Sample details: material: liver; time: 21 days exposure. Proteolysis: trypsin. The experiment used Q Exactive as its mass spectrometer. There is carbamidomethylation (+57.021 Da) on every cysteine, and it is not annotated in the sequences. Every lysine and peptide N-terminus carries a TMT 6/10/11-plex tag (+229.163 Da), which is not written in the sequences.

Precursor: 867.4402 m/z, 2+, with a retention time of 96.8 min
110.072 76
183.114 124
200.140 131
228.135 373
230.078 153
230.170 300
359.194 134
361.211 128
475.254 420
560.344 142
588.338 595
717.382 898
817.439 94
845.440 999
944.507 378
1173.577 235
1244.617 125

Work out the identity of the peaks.
200.14 internal NL-CO; 228.14 internal NL; 230.08 internal ND; 230.17 cleaved tag; 361.21 b1; 475.25 b2; 560.34 a3; 588.34 b3; 717.38 b4; 817.44 a5; 845.44 b5; 944.51 b6; 1173.58 b8; 1244.62 b9

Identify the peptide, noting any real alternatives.
MNLEQVNDAINLM
Probability correct: 99%

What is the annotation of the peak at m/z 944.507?
The peak at m/z 944.507 is assigned to b6, which represents the first 6 residues (MNLEQV), charge 1+.

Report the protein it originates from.
Alcohol dehydrogenase 8a (adh8a, Q6P0S5), residues 351 to 363.

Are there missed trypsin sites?
Zero.

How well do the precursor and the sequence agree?
The mass error is -1.9 ppm, as the calculated m/z is 867.4418.